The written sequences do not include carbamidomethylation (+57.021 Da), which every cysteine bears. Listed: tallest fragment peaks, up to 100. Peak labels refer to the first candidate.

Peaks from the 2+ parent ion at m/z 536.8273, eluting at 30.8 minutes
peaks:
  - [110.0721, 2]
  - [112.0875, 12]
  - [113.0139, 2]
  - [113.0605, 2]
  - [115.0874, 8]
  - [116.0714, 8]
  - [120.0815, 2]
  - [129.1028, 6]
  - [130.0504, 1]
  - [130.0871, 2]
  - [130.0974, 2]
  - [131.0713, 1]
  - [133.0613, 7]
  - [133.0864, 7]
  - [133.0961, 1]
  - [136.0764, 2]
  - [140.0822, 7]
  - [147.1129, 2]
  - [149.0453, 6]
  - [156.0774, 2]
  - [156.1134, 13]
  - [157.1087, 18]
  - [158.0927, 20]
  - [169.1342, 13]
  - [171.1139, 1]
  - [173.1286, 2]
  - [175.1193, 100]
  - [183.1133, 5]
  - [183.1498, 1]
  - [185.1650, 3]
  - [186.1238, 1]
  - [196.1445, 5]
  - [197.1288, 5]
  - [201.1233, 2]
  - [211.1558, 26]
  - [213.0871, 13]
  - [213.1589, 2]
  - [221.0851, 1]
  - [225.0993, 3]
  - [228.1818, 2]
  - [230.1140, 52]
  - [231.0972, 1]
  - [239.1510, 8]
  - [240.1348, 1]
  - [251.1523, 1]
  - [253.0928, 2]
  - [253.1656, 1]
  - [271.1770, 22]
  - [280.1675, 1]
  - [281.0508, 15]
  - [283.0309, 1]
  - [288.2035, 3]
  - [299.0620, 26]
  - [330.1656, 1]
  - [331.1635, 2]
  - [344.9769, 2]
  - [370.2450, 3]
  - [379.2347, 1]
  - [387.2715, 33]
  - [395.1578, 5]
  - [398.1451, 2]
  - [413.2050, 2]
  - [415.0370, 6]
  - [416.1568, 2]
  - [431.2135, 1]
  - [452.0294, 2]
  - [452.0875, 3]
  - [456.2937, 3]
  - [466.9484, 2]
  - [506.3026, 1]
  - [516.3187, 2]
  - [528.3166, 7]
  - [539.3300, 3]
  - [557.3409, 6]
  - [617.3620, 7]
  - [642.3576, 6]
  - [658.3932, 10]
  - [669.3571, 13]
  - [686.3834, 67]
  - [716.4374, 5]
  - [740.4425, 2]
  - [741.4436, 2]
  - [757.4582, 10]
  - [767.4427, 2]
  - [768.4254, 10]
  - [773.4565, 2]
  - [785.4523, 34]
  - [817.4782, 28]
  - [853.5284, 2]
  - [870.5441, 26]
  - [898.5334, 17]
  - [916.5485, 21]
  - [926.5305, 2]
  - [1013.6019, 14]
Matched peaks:
m/z 112.0875: imm(R-NH3)
m/z 157.1087: y1-H2O
m/z 158.0927: y1-NH3
m/z 173.1286: VT-CO internal
m/z 175.1193: y1
m/z 183.1133: VT-H2O internal
m/z 185.1650: VL-CO internal
m/z 201.1233: VT internal
m/z 213.0871: TE-H2O internal
m/z 213.1589: VL internal
m/z 228.1818: a2
m/z 231.0972: TE internal
m/z 239.1510: b2-NH3
m/z 271.1770: y2-NH3
m/z 288.2035: y2
m/z 330.1656: VTE internal
m/z 370.2450: y3-NH3
m/z 387.2715: y3
m/z 431.2135: TVTE internal
m/z 456.2937: b4
m/z 516.3187: y4
m/z 528.3166: precursor-NH3++
m/z 539.3300: b5-H2O
m/z 557.3409: b5
m/z 617.3620: y5
m/z 658.3932: a6
m/z 669.3571: b6-NH3
m/z 686.3834: b6
m/z 716.4374: y6
m/z 757.4582: a7
m/z 767.4427: b7-H2O
m/z 768.4254: b7-NH3
m/z 785.4523: b7
m/z 817.4782: y7
m/z 870.5441: a8
m/z 898.5334: b8
m/z 916.5485: y8
Plausible peptides:
1. RVTVTEVLR (confident)
Formula: C46H85N15O14
Mass error: +0.0 ppm
Explained intensity: 63%
Measured neutral mass: 1071.640 Da

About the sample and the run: The biological material was derived from Homo sapiens. Digestion: trypsin. Fragmentation = HCD.